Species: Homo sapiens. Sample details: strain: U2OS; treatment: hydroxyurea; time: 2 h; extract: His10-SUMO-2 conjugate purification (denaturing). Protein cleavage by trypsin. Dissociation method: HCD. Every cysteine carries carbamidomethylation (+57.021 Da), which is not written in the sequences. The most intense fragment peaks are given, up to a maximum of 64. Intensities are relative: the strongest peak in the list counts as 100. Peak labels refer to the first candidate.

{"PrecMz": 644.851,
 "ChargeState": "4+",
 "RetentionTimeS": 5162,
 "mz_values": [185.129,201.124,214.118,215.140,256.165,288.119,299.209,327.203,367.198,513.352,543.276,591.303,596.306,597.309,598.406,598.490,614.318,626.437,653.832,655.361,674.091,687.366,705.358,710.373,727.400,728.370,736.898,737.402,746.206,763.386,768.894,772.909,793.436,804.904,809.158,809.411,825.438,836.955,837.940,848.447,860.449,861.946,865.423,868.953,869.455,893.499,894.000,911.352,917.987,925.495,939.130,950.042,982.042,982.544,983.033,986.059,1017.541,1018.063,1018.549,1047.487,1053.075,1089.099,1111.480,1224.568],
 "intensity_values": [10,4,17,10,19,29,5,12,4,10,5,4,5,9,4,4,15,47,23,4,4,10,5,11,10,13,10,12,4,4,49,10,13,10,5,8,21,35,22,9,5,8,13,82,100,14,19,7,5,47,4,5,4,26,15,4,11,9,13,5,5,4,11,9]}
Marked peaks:
513.352 y4
626.437 y5 +L
687.366 y11^2
768.894 y12^2 +Y
825.438 y13^2 +I
868.953 y14^2 +S
925.495 y15^2 +L
982.042 y16^2 +L
1017.541 y17^2 +A
1053.075 y18^2 +A
288.119 b3 +SAE
543.276 b6 +LAA
614.318 b7 +A
727.400 b8 +L
655.361 y11-64^2
736.898 y12-64^2
793.436 y13-64^2
836.955 y14-64^2
860.449 y14-17^2
893.499 y15-64^2
950.042 y16-64^2
596.306 b7-18
809.411 b15-18^2
214.118 int AAA
256.165 int LAA
327.203 int LAAA
737.402 y12-64^2 13C
869.455 y14^2 13C
894.000 y15-64^2 13C
Leading candidate: SAELAAALLSIYM(ox)ERAEDLPLRK (99%)
Molecular formula: C113H190N30O36S
Calculated monoisotopic mass: 2575.3680 Da
Matched intensity: 67%
Bond coverage: 11 of 22
Species: Homo sapiens
Measured neutral mass: 2575.375 Da
Order not fixed by the main ion series: S1-E3, L4-A5, M13-D18, P20-K23